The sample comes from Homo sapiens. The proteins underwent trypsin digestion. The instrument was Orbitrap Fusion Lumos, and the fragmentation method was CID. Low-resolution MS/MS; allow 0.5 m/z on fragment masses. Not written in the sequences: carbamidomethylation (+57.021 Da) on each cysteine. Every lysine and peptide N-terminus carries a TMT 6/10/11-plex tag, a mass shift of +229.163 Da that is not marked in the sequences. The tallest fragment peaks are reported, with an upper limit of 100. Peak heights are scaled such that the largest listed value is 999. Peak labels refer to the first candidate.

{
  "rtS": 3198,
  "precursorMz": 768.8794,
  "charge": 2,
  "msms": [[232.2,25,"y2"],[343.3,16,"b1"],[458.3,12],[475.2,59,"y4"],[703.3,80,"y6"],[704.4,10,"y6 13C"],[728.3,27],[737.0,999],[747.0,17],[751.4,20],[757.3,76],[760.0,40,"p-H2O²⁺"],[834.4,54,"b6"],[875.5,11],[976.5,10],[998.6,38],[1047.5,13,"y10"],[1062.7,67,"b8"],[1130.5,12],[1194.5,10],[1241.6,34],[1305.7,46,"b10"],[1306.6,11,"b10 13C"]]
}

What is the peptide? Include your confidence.
LM[Oxidation]ATGDLDQDGR - high

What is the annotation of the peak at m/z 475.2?
The ion y4 gives the peak at m/z 475.2; it corresponds to the last 4 residues (QDGR), charge 1+.